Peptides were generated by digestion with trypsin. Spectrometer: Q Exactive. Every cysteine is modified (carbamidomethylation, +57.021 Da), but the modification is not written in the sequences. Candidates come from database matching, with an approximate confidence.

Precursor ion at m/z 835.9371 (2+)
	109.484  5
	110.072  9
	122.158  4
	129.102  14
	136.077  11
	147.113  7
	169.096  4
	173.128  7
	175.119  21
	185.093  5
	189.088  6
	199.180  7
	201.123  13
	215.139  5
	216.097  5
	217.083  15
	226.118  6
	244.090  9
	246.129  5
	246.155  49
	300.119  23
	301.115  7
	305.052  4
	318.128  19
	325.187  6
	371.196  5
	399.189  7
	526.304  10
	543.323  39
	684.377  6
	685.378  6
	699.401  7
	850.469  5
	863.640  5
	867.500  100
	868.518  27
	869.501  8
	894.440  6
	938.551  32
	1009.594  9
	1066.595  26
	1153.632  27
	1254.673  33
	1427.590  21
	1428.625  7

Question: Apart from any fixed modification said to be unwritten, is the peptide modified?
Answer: No, none.

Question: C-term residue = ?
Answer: R = arginine.

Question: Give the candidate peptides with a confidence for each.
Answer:
* TDTVTSGAAPAGVPGTLR 99%

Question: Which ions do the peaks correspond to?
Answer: AP internal 169.096, TV-CO internal 173.128, y1+ 175.119, a2+ 189.088, TV internal 201.123, TL internal 215.139, SGA internal 216.097, b2+ 217.083, PAG internal 226.118, b3-H2O+ 300.119, b3+ 318.128, PAGV internal 325.187, b4-H2O+ 399.189, y5-NH3+ 526.304, y5+ 543.323, y7+ 699.401, y9-NH3+ 850.469, y9+ 867.500, y10+ 938.551, y11+ 1009.594, y12+ 1066.595, y13+ 1153.632, y14+ 1254.673

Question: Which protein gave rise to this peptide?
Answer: 3'-phosphoadenosine 5'-phosphate phosphatase (cysQ, P9WKJ1), residues 141 to 158.